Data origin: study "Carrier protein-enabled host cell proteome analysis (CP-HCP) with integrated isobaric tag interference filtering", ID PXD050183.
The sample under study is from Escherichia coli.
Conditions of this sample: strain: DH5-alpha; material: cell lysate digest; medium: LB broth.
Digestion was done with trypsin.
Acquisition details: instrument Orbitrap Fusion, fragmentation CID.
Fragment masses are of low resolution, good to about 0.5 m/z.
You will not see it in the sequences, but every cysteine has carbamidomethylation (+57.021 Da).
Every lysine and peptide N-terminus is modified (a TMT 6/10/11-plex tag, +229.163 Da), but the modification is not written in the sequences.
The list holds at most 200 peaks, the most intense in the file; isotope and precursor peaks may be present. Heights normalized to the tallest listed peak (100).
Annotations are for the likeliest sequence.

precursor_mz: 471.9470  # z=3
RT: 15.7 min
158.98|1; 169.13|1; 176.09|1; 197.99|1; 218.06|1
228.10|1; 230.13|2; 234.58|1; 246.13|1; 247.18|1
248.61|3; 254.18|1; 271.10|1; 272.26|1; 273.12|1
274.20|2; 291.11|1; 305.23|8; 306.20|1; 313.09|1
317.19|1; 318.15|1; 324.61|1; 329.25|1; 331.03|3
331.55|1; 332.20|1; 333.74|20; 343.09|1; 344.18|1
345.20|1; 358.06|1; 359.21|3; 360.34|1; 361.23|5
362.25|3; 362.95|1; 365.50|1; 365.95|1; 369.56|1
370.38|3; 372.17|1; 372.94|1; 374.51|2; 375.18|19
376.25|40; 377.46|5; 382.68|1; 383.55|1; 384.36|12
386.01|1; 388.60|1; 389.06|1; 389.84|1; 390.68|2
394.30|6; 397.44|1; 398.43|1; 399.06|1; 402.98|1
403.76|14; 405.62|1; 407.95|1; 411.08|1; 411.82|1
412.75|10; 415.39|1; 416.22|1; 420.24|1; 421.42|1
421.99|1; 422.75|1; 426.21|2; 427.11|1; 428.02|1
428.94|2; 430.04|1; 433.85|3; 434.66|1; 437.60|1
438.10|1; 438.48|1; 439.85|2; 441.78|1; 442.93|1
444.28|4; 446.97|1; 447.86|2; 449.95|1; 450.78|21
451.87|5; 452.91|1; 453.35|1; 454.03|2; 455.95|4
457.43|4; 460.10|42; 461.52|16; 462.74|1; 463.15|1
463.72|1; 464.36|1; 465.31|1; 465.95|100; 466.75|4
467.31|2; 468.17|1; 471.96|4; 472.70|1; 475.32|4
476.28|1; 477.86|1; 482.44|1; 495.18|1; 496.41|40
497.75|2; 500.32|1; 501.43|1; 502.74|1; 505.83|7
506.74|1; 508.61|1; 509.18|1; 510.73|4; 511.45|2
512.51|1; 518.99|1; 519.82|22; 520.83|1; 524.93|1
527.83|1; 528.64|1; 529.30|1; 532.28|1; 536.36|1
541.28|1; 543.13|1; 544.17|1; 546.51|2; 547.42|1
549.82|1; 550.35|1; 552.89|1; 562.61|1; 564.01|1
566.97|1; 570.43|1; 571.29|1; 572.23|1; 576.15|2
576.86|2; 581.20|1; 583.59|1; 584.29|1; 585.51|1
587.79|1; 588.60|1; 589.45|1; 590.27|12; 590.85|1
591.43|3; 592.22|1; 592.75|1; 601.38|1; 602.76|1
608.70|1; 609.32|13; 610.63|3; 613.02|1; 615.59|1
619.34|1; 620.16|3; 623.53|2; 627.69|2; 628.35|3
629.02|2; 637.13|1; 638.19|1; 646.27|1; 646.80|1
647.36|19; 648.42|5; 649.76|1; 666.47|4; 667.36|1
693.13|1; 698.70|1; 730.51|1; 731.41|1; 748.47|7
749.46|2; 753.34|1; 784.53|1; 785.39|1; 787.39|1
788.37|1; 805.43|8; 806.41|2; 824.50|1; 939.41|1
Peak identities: 376.25 -> y1 | 475.32 -> y2 | 590.27 -> y3 | 647.36 -> y4 | 748.47 -> y5 | 805.43 -> y6 | 460.10 -> y7++ | 496.41 -> b2 | 248.61 -> b2++ | 609.32 -> b3 | 305.23 -> b3++ | 666.47 -> b4 | 333.74 -> b4++ | 384.36 -> b5++ | 412.75 -> b6++ | 450.78 -> y7-H2O++ | 375.18 -> y5++ or b5-H2O++ | 465.95 -> precursor-H2O+++ | 476.28 -> y2 M+1 | 667.36 -> b4 M+1 | 749.46 -> y5 M+1
Interpretation: EHLGTGDVK (99%)
PTMs: only the fixed ones; Molecular formula: C56[13C]8H106N14[15N]2O19; Calculated monoisotopic mass: 1412.8029 Da; Intensity explained: 59%; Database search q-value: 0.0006; Organism: Escherichia coli; Neutral mass: 1412.819 Da; Residues the ladder does not order: E1-H2